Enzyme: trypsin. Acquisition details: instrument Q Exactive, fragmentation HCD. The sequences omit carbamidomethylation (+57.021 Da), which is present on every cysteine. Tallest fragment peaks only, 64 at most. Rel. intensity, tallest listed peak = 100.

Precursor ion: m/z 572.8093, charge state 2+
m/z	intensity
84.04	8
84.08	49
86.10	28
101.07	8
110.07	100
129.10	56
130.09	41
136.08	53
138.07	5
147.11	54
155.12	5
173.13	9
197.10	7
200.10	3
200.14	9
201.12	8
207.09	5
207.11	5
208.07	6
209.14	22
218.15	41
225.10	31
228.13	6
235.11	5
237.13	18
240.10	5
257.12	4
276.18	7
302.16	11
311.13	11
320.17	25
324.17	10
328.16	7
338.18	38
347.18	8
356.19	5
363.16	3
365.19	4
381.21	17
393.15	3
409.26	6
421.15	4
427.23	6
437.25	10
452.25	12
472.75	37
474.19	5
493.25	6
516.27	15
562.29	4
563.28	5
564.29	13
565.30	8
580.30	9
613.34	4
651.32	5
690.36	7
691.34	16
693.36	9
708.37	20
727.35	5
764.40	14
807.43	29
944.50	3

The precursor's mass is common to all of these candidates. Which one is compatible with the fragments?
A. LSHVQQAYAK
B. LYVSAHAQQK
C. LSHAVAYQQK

A fits best.

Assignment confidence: 0.99
Assignments:
immonium H	110.07
y1-H2O	129.10
y1	147.11
immonium Y	136.08
immonium K-NH3	84.08
y2	218.15
y1-NH3	130.09
b3	338.18
y8++	472.75
SH internal	225.10
y7	807.43
immonium L/I	86.10
b3-H2O	320.17
HV-CO internal	209.14
y6	708.37
HV internal	237.13
y3	381.21
y6-NH3	691.34
y9++	516.27
b7	764.40
y4	452.25
SHV internal	324.17
b4	437.25
a2	173.13
y5	580.30
b6	693.36
y2-H2O	200.14
immonium Q-NH3	84.04
b5	565.30
immonium Q	101.07
b6++	347.18
b2	201.12
QQA internal	328.16
SH-CO internal	197.10
VQ internal	228.13
VQQA internal	427.23
HVQQ internal	493.25
a4	409.26
y5-NH3	563.28
VQQ internal	356.19
AY-CO internal	207.11
SH-H2O internal	207.09
AY internal	235.11
QQ internal	257.12
HVQ internal	365.19
y8	944.50
QA internal	200.10